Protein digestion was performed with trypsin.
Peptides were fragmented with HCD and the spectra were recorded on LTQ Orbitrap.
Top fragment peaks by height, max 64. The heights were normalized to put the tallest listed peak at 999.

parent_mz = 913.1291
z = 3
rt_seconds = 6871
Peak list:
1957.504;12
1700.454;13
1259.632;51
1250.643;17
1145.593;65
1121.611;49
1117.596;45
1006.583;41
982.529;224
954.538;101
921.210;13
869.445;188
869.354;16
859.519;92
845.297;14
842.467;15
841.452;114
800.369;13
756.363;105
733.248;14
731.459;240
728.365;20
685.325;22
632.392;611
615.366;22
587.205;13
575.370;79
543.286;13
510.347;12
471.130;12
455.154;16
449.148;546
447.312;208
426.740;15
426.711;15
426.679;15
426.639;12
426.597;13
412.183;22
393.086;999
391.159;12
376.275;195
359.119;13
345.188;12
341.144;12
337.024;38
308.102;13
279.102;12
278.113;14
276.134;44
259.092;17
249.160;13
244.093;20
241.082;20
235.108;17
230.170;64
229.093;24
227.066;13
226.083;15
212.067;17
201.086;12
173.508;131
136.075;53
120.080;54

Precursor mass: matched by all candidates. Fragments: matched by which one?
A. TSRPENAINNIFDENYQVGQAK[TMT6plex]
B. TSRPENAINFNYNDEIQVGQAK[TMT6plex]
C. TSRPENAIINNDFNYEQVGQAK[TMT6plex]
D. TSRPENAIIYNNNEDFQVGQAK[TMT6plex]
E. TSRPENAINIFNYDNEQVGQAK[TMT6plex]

It's D: TSRPENAIIYNNNEDFQVGQAK[TMT6plex].

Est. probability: 99%
Fragment matches: 376.275 is y_1 | 447.312 is y_2 | 575.370 is y_3 | 632.392 is y_4 | 731.459 is y_5 | 859.519 is y_6 | 1006.583 is y_7 | 1121.611 is y_8 | 345.188 is b_3 | 685.325 is b_6 | 756.363 is b_7 | 869.445 is b_8 | 982.529 is b_9 | 1145.593 is b_10 | 1259.632 is b_11 | 615.366 is y_4-NH3 | 426.711 is b_8-NH3 2+ | 800.369 is b_14-NH3 2+ | 728.365 is a_7 | 841.452 is a_8 | 954.538 is a_9 | 1117.596 is a_10 | 226.083 is int. EN-H2O | 229.093 is int. NN | 244.093 is int. EN | 276.134 is int. FQ | 278.113 is int. YN | 341.144 is int. PEN | 359.119 is int. NED | 391.159 is int. DFQ | 412.183 is int. PENA | 120.080 is immonium F | 136.075 is immonium Y | 230.170 is cleaved tag